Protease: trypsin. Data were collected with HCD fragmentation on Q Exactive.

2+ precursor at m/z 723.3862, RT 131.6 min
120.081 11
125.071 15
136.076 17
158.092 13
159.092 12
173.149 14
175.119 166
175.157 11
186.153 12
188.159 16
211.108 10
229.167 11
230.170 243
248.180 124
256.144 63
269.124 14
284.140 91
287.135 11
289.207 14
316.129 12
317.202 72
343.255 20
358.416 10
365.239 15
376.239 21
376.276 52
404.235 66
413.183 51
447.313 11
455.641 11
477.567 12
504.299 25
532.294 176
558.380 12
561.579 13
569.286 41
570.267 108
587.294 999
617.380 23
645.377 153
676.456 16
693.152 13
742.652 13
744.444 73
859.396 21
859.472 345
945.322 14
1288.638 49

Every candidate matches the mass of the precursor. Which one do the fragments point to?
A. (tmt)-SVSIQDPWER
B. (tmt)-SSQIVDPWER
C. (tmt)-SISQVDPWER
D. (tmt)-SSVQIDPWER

The answer is B. Ion types: b and y; matched: 5 for A, 8 for B, 6 for C and 6 for D.

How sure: almost certain, 98%
Matched peaks: 175.119 y1, 587.294 y4, 317.202 b1, 404.235 b2, 532.294 b3, 645.377 b4, 744.444 b5, 859.472 b6, 158.092 y1-NH3, 287.135 y2-NH3, 569.286 y4-H2O, 570.267 y4-NH3, 289.207 a1, 376.239 a2, 504.299 a3, 617.380 a4, 256.144 int PW-CO, 284.140 int PW, 316.129 int WE, 413.183 int PWE, 159.092 imm. W, 230.170 intact tag